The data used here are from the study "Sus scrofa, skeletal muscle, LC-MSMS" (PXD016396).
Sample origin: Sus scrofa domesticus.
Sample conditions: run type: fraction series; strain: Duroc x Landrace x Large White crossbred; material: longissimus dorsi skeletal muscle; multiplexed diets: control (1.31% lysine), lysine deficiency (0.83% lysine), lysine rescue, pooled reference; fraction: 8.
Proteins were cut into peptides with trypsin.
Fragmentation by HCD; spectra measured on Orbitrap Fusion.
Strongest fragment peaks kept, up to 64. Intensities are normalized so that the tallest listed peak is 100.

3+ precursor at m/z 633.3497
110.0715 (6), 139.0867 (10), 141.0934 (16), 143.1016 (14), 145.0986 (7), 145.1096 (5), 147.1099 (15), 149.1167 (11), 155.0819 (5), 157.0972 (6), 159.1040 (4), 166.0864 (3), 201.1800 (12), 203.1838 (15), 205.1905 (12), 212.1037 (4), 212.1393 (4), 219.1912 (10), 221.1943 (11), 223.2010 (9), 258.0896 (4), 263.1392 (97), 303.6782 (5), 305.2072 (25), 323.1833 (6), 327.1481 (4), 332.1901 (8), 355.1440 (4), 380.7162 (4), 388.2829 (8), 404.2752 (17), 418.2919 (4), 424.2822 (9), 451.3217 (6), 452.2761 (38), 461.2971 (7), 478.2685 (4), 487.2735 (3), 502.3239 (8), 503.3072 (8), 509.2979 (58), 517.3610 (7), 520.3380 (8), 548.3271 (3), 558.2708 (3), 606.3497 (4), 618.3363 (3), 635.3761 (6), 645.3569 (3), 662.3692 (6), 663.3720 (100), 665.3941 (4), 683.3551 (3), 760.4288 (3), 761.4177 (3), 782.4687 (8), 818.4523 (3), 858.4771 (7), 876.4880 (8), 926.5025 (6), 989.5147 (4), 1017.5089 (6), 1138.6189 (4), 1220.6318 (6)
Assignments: 155.0819 [int GP] | 166.0864 [y1] | 212.1037 [int GPG] | 258.0896 [int PC[Carbamidomethyl]] | 263.1392 [y2] | 355.1440 [int PPC[Carbamidomethyl]] | 424.2822 [a1] | 452.2761 [b1] | 502.3239 [int SK[iTRAQ8plex]-H2O] | 509.2979 [b2] | 520.3380 [int SK[iTRAQ8plex]] | 606.3497 [b3] | 618.3363 [y8++] | 635.3761 [a4] | 645.3569 [b4-H2O] | 663.3720 [b4] | 760.4288 [b5] | 782.4687 [y4] | 818.4523 [b10++] | 858.4771 [b11-NH3++] | 876.4880 [int PC[Carbamidomethyl]VSK[iTRAQ8plex]] | 989.5147 [a7] | 1017.5089 [b7] | 1138.6189 [y7]
Possible identities:
* [iTRAQ8plex]-FGPGPPC[Carbamidomethyl]VSK[iTRAQ8plex]PF: high
Elemental formula: C75[13C]14H136N20[15N]2O21S
Mass error: -5.7 ppm
Share of listed intensity explained: 56%
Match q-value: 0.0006
Precursor neutral mass: 1897.027 Da
Residues the ladder does not order: P6-C7, S9-K10